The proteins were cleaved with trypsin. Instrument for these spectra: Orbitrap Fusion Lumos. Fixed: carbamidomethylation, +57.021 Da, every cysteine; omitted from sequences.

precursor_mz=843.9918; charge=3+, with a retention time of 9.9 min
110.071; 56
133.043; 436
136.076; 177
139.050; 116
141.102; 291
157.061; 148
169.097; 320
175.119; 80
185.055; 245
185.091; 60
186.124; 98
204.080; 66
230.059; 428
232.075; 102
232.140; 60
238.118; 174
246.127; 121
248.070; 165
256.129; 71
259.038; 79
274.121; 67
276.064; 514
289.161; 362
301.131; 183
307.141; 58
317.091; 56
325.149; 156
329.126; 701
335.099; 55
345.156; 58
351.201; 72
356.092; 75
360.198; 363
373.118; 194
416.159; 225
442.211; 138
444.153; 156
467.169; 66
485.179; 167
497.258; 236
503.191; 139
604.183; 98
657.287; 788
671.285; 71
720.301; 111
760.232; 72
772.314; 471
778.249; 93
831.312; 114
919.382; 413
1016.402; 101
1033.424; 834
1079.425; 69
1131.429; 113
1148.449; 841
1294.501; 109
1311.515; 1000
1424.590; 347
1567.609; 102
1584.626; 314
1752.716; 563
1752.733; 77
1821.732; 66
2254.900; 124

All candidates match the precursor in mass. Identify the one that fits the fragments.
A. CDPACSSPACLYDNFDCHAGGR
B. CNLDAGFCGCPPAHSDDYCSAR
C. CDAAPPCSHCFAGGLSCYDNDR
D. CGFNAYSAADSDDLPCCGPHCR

A fits best.

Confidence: 99%
Explained peaks:
- 110.071: Imm-H
- 133.043: a1
- 136.076: Imm-Y
- 141.102: PA-28 internal
- 169.097: PA internal
- 175.119: y1
- 185.091: SP internal
- 204.080: AC-28 internal
- 232.075: AC internal
- 232.140: y2
- 238.118: SPA-18 internal
- 246.127: CL-28 internal
- 248.070: a2
- 256.129: SPA internal
- 274.121: CL internal
- 276.064: b2
- 289.161: y3
- 317.091: CSS-18 internal
- 329.126: PAC internal
- 335.099: CSS internal
- 345.156: ACL internal
- 360.198: y4
- 373.118: b3
- 416.159: a4
- 442.211: PACL internal
- 444.153: b4
- 497.258: y5
- 503.191: PACSS internal
- 604.183: b5
- 657.287: y6
- 720.301: PACLYD internal
- 760.232: b7-18
- 772.314: y7
- 778.249: b7
- 919.382: y8
- 1016.402: y9-17
- 1033.424: y9
- 1079.425: y19^2+
- 1131.429: y10-17
- 1148.449: y10
- 1311.515: y11
- 1424.590: y12
- 1567.609: y13-17
- 1584.626: y13
- 1752.716: y15
- 1821.732: y16-18
- 2254.900: y20